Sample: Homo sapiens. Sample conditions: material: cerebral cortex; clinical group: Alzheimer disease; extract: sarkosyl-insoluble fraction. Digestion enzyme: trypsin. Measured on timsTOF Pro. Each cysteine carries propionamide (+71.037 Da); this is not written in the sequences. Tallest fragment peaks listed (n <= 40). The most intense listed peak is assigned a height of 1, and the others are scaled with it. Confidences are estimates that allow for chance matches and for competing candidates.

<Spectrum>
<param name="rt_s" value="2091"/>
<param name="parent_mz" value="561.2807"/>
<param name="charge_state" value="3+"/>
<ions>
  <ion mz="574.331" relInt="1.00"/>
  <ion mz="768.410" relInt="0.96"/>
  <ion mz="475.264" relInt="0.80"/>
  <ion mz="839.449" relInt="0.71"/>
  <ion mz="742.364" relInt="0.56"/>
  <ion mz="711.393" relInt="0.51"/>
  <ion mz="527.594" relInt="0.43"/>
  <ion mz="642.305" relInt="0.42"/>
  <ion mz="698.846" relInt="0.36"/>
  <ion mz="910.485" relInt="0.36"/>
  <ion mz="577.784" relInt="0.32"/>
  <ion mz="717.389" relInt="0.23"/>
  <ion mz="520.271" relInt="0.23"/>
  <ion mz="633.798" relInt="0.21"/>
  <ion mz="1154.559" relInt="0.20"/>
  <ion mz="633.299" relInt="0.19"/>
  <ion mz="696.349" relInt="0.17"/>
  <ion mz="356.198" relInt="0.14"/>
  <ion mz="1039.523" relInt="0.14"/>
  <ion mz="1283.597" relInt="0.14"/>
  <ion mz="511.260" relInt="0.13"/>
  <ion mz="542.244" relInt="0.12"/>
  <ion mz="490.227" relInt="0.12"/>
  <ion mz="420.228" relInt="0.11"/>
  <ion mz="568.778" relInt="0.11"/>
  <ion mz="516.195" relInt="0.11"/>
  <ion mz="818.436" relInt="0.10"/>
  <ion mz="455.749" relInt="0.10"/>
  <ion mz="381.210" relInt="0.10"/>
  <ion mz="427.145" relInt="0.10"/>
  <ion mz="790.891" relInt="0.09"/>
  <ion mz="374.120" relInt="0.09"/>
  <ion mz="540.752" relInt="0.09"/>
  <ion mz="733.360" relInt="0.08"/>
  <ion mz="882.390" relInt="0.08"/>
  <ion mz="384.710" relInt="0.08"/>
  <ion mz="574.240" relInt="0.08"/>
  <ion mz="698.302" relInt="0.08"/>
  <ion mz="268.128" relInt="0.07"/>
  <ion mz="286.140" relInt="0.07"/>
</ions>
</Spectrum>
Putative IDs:
#1 TPSLEDEAAGHVTQAR [firm, 99%]
Elemental formula: C69H112N22O27; Mass error: +8.0 ppm; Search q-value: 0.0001; Measured neutral mass: 1680.820 Da; Termini: one end was not made by the enzyme
Marked peaks:
574.331 → y5
768.410 → y7
475.264 → y4
839.449 → y8
742.364 → y14++
711.393 → y6
527.594 → y15+++
642.305 → y12++
698.846 → y13++
910.485 → y9
577.784 → y11++
520.271 → y10++
633.798 → y12-NH3++
1154.559 → y11
633.299 → y12-H2O++
356.198 → y6++
1039.523 → y10
1283.597 → y12
511.260 → y10-H2O++
542.244 → internal PSLED
420.228 → y8++
568.778 → y11-H2O++
455.749 → y9++
381.210 → b4-H2O
790.891 → y15++
374.120 → internal EDE
733.360 → y14-H2O++
384.710 → y7++
268.128 → b3-H2O
286.140 → b3